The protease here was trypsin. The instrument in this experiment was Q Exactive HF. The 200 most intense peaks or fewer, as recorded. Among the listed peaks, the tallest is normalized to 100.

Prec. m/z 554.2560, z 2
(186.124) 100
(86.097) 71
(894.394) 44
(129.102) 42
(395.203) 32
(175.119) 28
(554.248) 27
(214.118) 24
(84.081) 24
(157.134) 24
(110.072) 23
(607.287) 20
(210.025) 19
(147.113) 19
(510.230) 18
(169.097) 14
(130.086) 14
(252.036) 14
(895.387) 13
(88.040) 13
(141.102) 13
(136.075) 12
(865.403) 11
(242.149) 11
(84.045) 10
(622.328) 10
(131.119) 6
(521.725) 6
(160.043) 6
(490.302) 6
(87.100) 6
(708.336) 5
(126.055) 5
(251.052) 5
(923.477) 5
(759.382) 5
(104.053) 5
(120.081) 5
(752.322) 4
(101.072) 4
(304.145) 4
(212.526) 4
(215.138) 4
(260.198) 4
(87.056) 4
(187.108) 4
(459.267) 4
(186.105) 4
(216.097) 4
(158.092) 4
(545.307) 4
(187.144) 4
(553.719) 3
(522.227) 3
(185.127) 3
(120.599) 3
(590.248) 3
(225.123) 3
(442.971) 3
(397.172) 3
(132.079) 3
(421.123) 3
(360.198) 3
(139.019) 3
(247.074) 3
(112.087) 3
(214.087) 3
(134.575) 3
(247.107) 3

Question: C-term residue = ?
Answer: Arginine, R.

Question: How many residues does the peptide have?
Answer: A total of 10 residues.

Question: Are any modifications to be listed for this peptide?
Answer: Yes. To be listed: deamidation on N7.

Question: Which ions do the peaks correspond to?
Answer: 175.119 = y1, 395.203 = y3, 510.230 = y4, 607.287 = y5, 304.145 = y5^2, 708.336 = y6, 894.394 = y8, 214.118 = b2, 158.092 = y1-NH3, 590.248 = y5-NH3, 752.322 = b8-H2O, 87.056 = a1, 186.124 = a2, 84.045 = imm(E-H2O), 112.087 = imm(R-NH3), 136.075 = imm(Y)

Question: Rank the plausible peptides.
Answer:
- NVGETPN[Deamidated]GYR (prob. 99%)

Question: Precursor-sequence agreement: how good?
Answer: The mass error is -1.6 ppm, as the calculated m/z is 554.2569.

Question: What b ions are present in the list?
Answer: b2.

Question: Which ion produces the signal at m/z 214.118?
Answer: At m/z 214.118: b2, corresponding to the first 2 residues (NV), charge 1+.

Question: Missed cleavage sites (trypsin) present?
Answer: It has none.